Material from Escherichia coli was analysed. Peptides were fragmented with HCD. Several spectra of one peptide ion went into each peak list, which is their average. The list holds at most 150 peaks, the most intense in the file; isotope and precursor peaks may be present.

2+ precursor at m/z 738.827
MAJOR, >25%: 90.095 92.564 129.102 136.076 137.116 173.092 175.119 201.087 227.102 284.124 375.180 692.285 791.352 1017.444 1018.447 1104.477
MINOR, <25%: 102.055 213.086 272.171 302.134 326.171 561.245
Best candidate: AETASPEVMADCPR (99%)
Chemical formula: C59H97N17O23S2 | Theoretical neutral mass: 1475.6385 Da | Share of listed intensity explained: 80% | Backbone bonds with an ion: 10 of 13 | Protein: Quinoprotein glucose dehydrogenase (gcd, P15877) | Protein's organism: Escherichia coli | Order not fixed by the main ion series: A1-E2, P6-E7, A10-D11
Peak assignments: imm. E (102.055), a2 (173.092), y1 (175.119), b2 (201.087), PE internal (227.102), y2 (272.171), b3-18 (284.124), b3 (302.134), PEV internal (326.171), y3 (375.180), y5 (561.245), y6 (692.285), y7 (791.352), y9 (1017.444), y9 isotope (1018.447), y10 (1104.477)